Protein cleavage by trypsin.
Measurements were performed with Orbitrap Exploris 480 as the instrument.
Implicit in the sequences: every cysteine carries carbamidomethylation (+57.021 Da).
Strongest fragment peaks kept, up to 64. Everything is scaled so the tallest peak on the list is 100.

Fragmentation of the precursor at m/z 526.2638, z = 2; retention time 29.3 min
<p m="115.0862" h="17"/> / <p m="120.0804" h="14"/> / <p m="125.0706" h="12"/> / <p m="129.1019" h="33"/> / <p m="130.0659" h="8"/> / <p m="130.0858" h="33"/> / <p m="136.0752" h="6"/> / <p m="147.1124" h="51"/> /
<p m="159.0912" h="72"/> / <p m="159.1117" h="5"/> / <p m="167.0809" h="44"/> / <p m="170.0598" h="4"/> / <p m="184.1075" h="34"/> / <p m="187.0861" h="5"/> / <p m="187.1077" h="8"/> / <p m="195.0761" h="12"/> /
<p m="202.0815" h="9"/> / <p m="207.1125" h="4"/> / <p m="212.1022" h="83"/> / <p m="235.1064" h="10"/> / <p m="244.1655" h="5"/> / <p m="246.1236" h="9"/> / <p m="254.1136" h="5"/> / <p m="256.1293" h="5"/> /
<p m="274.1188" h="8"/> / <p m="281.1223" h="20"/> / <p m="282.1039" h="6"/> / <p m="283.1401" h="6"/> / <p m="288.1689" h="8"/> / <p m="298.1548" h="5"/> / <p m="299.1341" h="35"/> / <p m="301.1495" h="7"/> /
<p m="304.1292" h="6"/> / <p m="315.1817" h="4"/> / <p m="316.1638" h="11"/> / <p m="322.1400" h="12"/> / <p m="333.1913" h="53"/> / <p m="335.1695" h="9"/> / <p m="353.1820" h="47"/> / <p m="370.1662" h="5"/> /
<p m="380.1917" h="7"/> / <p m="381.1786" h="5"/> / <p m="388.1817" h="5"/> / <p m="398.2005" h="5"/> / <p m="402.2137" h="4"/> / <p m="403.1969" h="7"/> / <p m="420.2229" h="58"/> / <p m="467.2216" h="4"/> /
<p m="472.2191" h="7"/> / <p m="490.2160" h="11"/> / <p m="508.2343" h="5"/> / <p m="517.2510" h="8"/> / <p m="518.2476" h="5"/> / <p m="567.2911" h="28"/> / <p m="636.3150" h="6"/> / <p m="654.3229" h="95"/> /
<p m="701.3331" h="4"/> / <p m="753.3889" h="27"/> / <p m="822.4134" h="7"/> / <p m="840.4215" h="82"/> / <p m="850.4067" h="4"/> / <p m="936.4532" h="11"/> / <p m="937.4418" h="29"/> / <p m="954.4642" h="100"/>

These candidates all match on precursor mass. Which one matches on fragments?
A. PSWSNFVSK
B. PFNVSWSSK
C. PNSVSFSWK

Choice C (PNSVSFSWK).

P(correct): 0.99
Peak identities: 120.0804 [F immonium], 129.1019 [y1-H2O], 130.0858 [y1-NH3], 147.1124 [y1], 159.0912 [W immonium], 159.1117 [internal SV-CO], 184.1075 [a2], 187.1077 [internal SV], 195.0761 [b2-NH3], 202.0815 [internal NS], 207.1125 [internal SF-CO], 212.1022 [b2], 235.1064 [internal SF], 246.1236 [internal SW-CO], 274.1188 [internal SW], 281.1223 [b3-H2O], 282.1039 [b3-NH3], 283.1401 [internal NSV-H2O], 299.1341 [b3], 301.1495 [internal NSV], 304.1292 [internal SFS-H2O], 315.1817 [y2-H2O], 316.1638 [y2-NH3], 322.1400 [internal SFS], 333.1913 [y2], 380.1917 [b4-H2O], 381.1786 [b4-NH3], 388.1817 [internal NSVS], 398.2005 [b4], 402.2137 [y3-H2O], 403.1969 [y3-NH3], 420.2229 [y3], 467.2216 [b5-H2O], 567.2911 [y4], 636.3150 [y5-H2O], 654.3229 [y5], 753.3889 [y6], 822.4134 [y7-H2O], 840.4215 [y7], 936.4532 [y8-H2O], 937.4418 [y8-NH3], 954.4642 [y8]